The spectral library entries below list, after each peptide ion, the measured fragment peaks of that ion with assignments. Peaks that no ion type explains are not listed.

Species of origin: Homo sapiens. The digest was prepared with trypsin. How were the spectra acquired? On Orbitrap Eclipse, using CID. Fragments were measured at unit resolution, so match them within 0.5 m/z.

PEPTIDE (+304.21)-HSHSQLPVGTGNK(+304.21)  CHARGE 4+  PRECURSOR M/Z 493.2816
mass 311.91, i 25, ion y3^2
mass 362.33, i 34, ion y4^2
mass 390.80, i 13, ion y5^2
mass 441.41, i 19, ion b5^2
mass 451.33, i 69, ion y1
mass 452.33, i 28, ion y1+i
mass 565.42, i 67, ion y2
mass 566.33, i 14, ion y2+i
mass 596.10, i 100, ion b8^2
mass 622.44, i 20, ion y3
mass 624.80, i 59, ion b9^2
mass 675.36, i 54, ion b10^2
mass 703.77, i 55, ion b11^2
Confidence: secure

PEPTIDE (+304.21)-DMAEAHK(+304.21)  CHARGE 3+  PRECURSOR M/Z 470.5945
mass 294.72, i 81, ion y2^2
mass 330.25, i 65, ion y3^2
mass 376.29, i 4, ion b4^2
mass 394.82, i 6, ion y4^2
mass 420.29, i 29, ion b1
mass 430.42, i 2, ion y5^2
mass 434.37, i 3, ion y1-17
mass 451.32, i 100, ion y1
mass 452.36, i 5, ion y1+i
mass 464.63, i 8, ion precursor-18^3
mass 480.26, i 10, ion b6^2
mass 495.79, i 35, ion y6^2
mass 551.24, i 10, ion b2
mass 588.38, i 37, ion y2
mass 589.35, i 4, ion y2+i
mass 622.38, i 19, ion b3
mass 659.47, i 7, ion y3
mass 751.40, i 63, ion b4
mass 752.40, i 5, ion b4+i
mass 788.44, i 1, ion y4
mass 822.46, i 71, ion b5
mass 823.57, i 3, ion b5+i
Confidence: secure